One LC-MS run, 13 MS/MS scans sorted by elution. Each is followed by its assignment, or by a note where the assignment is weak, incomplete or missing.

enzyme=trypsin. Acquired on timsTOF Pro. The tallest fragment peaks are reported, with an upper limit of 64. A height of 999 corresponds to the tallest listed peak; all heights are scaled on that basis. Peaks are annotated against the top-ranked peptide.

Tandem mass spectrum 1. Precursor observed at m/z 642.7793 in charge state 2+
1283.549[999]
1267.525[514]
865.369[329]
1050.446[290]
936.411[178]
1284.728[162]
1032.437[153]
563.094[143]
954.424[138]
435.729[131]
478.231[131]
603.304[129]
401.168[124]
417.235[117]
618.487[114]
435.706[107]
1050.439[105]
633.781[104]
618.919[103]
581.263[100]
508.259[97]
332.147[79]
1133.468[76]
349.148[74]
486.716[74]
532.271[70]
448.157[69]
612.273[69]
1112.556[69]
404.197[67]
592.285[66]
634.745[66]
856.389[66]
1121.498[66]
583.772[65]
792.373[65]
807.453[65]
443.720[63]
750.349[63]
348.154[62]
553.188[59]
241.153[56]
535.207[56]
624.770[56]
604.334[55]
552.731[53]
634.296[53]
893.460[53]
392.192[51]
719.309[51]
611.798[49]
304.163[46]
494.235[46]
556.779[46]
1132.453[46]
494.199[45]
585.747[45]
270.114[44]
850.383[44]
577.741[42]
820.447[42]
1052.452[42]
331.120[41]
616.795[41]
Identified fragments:
y(2): 304.163
b(3): 349.148
y(4): 532.271
b(5): 535.207
y(10)-NH3 2+: 552.731
y(5): 603.304
p-H2O 2+: 633.781
y(6): 750.349
y(7): 865.369
y(8): 936.411
y(9)-H2O: 1032.437
y(9): 1050.446
y(10): 1121.498
Top candidate: YANADM(+15.99)ADLER
Confidence: 0.99
Order not fixed by the main ion series: D8-L9, E10-R11

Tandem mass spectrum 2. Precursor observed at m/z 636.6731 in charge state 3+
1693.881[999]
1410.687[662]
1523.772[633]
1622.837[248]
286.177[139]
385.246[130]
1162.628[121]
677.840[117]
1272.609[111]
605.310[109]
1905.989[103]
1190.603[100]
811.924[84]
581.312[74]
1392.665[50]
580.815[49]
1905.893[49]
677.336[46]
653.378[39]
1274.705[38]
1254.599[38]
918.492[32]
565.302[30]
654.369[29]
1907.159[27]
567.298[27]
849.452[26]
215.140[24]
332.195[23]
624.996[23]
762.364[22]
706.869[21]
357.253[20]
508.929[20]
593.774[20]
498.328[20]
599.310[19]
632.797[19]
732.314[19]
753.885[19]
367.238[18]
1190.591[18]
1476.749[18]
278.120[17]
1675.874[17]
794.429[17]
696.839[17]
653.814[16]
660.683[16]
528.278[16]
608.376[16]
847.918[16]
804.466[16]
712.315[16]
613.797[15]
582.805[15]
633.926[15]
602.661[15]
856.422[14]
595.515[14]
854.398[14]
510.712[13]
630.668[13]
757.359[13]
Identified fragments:
b(2): 215.140
a(4): 357.253
b(4)-H2O: 367.238
b(4): 385.246
b(5): 498.328
p-H2O 3+: 630.668
y(13) 2+: 677.336
y(14)-H2O 2+: 696.839
y(15)-NH3 2+: 753.885
y(14)-H2O: 1392.665
y(14): 1410.687
y(15): 1523.772
y(17)-H2O: 1675.874
y(17): 1693.881
Top candidate: ITGLIGSIYTGNVTGGEQK
Confidence: 0.60

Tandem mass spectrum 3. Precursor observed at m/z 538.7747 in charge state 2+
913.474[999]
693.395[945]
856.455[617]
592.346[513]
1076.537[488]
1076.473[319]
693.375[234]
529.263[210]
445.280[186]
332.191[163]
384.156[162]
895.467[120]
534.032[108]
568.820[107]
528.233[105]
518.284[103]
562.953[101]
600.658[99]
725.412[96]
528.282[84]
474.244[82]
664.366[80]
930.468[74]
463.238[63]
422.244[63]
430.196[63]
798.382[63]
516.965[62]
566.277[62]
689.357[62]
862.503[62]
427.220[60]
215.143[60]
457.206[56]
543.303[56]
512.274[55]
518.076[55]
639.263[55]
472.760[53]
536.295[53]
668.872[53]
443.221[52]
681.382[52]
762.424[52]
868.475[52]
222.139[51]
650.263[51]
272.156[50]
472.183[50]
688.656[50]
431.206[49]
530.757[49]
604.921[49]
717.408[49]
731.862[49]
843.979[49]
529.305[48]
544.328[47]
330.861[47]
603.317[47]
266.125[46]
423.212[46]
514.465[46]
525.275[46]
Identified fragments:
y(3): 332.191
b(3): 384.156
y(4): 445.280
internal YTFL: 525.275
y(5): 592.346
y(6): 693.395
y(7): 856.455
y(8)-H2O: 895.467
y(8): 913.474
p: 1076.537
Top candidate: YGYTFLGQK
Confidence: 0.99
Order not fixed by the main ion series: G7-K9

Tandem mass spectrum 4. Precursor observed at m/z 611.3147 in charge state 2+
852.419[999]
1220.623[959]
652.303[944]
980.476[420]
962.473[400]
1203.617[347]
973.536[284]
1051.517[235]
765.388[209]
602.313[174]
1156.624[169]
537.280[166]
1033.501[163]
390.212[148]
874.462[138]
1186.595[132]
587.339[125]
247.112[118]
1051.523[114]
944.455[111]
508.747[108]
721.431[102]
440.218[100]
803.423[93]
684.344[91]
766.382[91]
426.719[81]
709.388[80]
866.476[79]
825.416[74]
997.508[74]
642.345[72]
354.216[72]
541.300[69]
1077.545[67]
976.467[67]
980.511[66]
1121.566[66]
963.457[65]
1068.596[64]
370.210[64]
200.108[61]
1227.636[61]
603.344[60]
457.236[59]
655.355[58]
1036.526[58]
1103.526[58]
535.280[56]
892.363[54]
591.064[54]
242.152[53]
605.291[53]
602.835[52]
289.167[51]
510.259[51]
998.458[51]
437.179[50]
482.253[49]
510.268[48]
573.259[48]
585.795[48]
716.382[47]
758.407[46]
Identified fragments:
b(3): 242.152
y(3): 289.167
b(4): 370.210
y(4): 390.212
y(8) 2+: 426.719
b(5)-NH3: 440.218
b(5): 457.236
y(5): 537.280
p-H2O 2+: 602.313
y(6): 652.303
y(7): 765.388
y(8): 852.419
y(9)-H2O: 962.473
y(9)-NH3: 963.457
y(9): 980.476
y(10)-H2O: 1033.501
y(10): 1051.517
Top candidate: GLAQSIDFTGGR
Confidence: 0.99
Order not fixed by the main ion series: G1-L2, G10-R12

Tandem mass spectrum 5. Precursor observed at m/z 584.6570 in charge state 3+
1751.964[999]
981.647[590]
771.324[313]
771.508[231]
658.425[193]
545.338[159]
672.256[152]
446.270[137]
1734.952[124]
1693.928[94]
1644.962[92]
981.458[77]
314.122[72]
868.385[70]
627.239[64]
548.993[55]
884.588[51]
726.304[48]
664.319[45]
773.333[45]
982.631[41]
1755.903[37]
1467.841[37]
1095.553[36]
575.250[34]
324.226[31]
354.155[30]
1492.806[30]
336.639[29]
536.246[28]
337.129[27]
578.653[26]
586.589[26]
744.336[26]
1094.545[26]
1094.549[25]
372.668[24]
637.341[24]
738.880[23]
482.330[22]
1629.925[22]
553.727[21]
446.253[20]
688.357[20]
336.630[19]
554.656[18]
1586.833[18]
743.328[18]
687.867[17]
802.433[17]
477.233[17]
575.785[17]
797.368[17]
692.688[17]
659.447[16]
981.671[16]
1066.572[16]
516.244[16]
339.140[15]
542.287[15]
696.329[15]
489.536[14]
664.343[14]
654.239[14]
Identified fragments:
p-H2O 3+: 578.653
y(6): 658.425
y(7): 771.508
b(7): 868.385
y(8): 884.588
b(8): 981.458
b(9): 1094.549
p: 1751.964
Top candidate: ENFKADYIIDILLGK
Confidence: 0.60

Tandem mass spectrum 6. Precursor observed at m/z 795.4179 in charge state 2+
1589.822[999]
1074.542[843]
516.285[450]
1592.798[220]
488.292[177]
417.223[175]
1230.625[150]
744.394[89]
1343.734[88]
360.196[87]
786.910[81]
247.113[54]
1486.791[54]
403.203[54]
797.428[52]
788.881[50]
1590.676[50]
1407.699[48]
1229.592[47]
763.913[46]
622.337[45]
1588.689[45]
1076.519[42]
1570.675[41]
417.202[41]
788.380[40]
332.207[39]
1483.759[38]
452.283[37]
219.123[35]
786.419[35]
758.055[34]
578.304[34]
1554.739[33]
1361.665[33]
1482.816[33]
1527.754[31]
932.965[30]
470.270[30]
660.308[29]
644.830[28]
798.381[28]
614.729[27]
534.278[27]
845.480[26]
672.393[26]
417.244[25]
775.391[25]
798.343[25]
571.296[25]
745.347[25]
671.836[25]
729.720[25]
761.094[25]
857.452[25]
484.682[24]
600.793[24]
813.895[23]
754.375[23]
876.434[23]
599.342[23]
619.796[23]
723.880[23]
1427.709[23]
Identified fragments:
b(2): 247.113
b(3): 360.196
b(4): 417.223
y(3): 417.244
a(5): 488.292
b(5): 516.285
y(11)-H2O 2+: 578.304
p-H2O 2+: 786.419
p-NH3 2+: 786.910
y(10): 1074.542
y(12): 1230.625
y(13): 1343.734
p: 1589.822
Top candidate: M(+15.99)VIGVPSGSTEVELR
Confidence: 0.90
Order not fixed by the main ion series: M1-V2, P6-V12, E13-R15

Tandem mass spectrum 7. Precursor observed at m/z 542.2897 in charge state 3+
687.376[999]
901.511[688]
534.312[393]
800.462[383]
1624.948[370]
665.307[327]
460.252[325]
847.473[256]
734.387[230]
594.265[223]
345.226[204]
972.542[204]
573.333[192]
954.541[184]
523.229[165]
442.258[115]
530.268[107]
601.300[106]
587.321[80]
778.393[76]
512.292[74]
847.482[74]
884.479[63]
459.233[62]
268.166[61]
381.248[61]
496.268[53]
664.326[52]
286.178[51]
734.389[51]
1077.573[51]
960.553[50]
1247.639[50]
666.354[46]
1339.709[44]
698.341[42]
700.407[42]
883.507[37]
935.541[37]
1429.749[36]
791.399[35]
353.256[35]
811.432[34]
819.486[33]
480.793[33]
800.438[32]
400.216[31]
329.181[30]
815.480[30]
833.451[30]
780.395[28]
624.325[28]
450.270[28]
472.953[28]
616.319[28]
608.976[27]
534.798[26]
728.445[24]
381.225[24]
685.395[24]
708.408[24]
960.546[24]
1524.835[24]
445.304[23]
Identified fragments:
y(5)-CH4SO: 459.233
y(5): 523.229
y(6)-CH4SO: 530.268
b(5): 587.321
y(6): 594.265
y(7)-CH4SO: 601.300
y(7): 665.307
y(13)-H2O 2+: 666.354
b(6): 734.389
y(8): 778.393
b(7): 847.473
b(8): 960.553
Top candidate: M(+15.99)KPTLFLLAAGM(+15.99)GSR
Confidence: 0.90
Order not fixed by the main ion series: M1-L5, G11-R15

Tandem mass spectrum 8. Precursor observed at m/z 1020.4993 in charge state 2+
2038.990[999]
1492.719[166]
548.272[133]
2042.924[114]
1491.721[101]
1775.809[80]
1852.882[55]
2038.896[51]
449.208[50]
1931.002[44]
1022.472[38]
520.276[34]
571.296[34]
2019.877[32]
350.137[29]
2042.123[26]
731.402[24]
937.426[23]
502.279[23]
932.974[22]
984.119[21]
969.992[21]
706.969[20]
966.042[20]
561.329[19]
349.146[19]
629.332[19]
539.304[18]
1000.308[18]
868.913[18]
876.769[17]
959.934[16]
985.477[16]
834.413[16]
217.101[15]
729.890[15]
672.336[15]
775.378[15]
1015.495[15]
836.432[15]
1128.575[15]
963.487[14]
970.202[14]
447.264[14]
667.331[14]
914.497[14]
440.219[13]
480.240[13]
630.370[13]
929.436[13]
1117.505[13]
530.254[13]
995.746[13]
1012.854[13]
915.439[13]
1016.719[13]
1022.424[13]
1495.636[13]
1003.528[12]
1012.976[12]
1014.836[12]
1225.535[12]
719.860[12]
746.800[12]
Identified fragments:
b(4): 449.208
a(5): 520.276
b(5)-H2O: 530.254
b(5): 548.272
y(7): 731.402
b(8): 937.426
y(10)-NH3: 985.477
y(14): 1492.719
b(14): 1495.636
Top candidate: VSFDVPEYTAEADAVGTLR
Confidence: 0.90
Order not fixed by the main ion series: V1-D4, P6-Y8, T9-A12, D13-A14, V15-R19

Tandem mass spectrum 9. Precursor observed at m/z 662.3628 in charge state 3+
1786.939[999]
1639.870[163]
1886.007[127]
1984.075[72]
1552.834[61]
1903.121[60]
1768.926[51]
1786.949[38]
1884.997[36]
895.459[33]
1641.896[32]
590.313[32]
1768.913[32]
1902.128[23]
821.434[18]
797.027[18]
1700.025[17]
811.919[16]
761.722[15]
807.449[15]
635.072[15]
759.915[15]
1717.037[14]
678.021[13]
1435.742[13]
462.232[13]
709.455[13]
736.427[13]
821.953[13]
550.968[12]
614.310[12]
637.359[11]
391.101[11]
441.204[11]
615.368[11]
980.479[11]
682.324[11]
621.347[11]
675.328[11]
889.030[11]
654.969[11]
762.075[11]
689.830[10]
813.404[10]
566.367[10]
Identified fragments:
internal FSNL: 462.232
y(5): 637.359
y(6): 736.427
y(7): 807.449
y(14)-NH3 2+: 811.919
y(13): 1552.834
y(14): 1639.870
y(15)-H2O: 1768.926
y(15): 1786.939
y(16): 1886.007
Top candidate: VVFSNLQDKFAVTELFK
Confidence: 0.90
Order not fixed by the main ion series: N5-F10, T13-K17

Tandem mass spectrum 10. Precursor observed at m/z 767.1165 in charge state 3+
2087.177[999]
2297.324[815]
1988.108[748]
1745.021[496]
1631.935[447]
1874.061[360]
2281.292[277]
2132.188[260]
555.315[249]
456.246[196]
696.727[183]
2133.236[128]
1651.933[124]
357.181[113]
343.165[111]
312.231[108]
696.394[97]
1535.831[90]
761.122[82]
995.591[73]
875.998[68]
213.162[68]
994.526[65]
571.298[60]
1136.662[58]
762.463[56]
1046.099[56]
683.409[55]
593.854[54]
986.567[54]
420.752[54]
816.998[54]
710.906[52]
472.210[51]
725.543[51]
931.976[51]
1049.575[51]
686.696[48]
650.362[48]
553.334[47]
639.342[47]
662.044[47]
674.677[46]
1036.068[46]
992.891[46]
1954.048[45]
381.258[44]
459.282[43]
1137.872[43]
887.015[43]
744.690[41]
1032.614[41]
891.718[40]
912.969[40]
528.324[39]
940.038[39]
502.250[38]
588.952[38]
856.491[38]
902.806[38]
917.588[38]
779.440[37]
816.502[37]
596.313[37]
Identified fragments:
b(2): 213.162
b(3): 312.231
internal IVNE: 456.246
b(5): 555.315
y(19) 3+: 696.394
y(19) 3+ isotope: 696.727
y(10): 1136.662
y(15): 1631.935
y(16): 1745.021
y(17): 1874.061
y(18): 1988.108
y(19): 2087.177
Top candidate: VIVNEIVPAEVGYLNTIISKK
Confidence: 0.80

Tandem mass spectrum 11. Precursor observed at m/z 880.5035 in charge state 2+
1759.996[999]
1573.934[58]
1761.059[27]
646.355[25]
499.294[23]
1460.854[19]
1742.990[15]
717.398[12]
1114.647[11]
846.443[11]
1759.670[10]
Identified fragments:
b(5): 499.294
b(6): 646.355
b(7): 717.398
b(8): 846.443
y(10): 1114.647
y(13): 1460.854
y(14): 1573.934
p: 1759.996
Top candidate: ADLKAFAEQLVNLTVK
Confidence: 0.90
Order not fixed by the main ion series: A1-D2, K4-A5, Q9-K16

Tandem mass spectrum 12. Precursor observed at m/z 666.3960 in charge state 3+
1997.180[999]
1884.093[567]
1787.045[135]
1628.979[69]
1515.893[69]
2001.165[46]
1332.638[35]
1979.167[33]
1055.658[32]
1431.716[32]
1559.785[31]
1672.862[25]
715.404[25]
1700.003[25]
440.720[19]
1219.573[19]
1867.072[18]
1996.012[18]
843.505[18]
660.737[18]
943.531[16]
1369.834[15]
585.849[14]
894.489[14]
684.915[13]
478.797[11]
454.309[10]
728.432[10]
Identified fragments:
y(12) 2+: 684.915
b(7): 728.432
y(13): 1515.893
y(14): 1628.979
y(15): 1700.003
y(16): 1787.045
y(17)-NH3: 1867.072
y(17): 1884.093
p: 1997.180
Top candidate: LPSALFVIDVLKENIAVR
Confidence: 0.90
Order not fixed by the main ion series: I8-R18

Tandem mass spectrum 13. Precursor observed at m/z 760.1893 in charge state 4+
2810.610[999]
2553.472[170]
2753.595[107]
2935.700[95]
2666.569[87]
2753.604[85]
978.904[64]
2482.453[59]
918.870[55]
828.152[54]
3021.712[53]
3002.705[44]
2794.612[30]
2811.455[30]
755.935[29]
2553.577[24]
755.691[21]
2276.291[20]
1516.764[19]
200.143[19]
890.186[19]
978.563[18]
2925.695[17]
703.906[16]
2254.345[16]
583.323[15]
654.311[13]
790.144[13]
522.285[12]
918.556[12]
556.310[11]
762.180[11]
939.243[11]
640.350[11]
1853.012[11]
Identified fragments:
a(2): 200.143
b(6): 556.310
b(7)-NH3: 654.311
p-H2O 4+: 755.691
p-NH3 4+: 755.935
y(22) 3+: 828.152
y(20): 2254.345
y(22): 2482.453
y(23): 2553.472
y(24): 2666.569
y(25): 2753.595
y(26): 2810.610
Top candidate: NLGSIADLTRLPSALFVIDVLKENIAVR
Confidence: 0.60